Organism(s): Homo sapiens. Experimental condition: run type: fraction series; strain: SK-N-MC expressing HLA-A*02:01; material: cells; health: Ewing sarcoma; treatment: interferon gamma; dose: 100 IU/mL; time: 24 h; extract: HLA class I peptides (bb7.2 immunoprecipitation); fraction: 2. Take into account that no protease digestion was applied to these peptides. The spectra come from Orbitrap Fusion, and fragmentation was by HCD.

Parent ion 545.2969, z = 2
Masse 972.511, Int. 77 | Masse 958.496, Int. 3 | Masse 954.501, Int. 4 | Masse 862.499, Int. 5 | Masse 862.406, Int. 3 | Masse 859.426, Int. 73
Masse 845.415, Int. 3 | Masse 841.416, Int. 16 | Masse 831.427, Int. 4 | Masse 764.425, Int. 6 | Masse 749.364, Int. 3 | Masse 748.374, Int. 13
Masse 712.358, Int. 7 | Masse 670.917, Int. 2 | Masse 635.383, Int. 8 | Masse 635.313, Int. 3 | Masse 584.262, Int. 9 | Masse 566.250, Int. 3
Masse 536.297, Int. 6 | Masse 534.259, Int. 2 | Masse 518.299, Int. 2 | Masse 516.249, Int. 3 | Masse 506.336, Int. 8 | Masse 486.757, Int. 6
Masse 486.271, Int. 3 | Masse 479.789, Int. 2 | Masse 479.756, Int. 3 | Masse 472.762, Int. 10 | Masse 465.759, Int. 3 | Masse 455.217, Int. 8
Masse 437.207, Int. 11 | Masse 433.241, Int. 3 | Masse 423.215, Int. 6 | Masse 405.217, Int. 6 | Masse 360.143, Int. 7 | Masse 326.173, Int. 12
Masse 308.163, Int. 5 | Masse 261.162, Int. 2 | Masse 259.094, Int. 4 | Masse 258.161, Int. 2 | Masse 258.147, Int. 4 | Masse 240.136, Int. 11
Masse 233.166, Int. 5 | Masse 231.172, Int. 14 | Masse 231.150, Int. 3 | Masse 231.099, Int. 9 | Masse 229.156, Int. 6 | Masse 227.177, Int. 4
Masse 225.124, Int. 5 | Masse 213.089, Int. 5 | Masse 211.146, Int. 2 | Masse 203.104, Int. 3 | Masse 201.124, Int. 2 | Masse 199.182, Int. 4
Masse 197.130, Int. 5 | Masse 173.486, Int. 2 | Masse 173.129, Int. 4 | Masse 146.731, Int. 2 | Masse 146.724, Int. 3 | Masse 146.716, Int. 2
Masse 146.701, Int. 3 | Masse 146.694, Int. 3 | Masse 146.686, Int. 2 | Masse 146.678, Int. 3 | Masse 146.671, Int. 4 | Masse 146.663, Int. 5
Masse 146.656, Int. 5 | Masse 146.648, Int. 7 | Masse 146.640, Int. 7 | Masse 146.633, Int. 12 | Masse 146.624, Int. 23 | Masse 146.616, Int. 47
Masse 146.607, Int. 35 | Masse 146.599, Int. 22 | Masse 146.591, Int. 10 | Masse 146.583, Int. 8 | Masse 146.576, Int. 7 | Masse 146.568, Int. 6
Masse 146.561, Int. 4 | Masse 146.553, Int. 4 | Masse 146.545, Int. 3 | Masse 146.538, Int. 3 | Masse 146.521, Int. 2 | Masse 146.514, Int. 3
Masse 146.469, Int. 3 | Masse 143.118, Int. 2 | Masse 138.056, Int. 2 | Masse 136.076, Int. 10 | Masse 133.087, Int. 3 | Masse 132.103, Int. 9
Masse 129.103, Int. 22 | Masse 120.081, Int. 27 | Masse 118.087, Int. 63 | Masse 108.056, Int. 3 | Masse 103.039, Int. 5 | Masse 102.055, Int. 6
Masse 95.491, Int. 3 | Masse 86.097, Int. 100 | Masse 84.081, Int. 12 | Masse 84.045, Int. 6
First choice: (-17.03)-QLTEEKFIV 99%
Mods: cyclisation to pyroglutamate on the N-terminus | Bonds covered: 7 of 8 | Source protein: 26S proteasome regulatory subunit 10B (PSMC6, P62333) | Species: Homo sapiens | Neutral mass: 1088.579 Da
Matched peaks: 118.087 (y1 +V), 231.172 (y2 +I), 506.336 (y4 +KF), 635.383 (y5 +E), 764.425 (y6 +E), 433.241 (y7 2+ +T), 225.124 (b2 +(-17.03)-QL), 326.173 (b3 +T), 455.217 (b4 +E), 584.262 (b5 +E), 712.358 (b6 +K), 859.426 (b7 +F), 972.511 (b8 +I), 486.757 (b8 2+), 308.163 (b3-H2O), 437.207 (b4-H2O), 566.250 (b5-H2O), 841.416 (b7-H2O), 954.501 (b8-H2O), 84.045 (a1), 197.130 (a2), 831.427 (a7), 536.297 (p-H2O 2+), 203.104 (TE-CO internal), 213.089 (TE-H2O internal), 231.099 (TE internal), 233.166 (FI-CO internal), 240.136 (EK-H2O internal), 258.147 (EK internal), 259.094 (EE internal), 261.162 (FI internal), 360.143 (TEE internal), 405.217 (EKF internal), 518.299 (EKFI internal), 534.259 (EEKF internal), 84.081 (K-NH3 immonium), 86.097 (L/I immonium), 102.055 (E immonium), 120.081 (F immonium)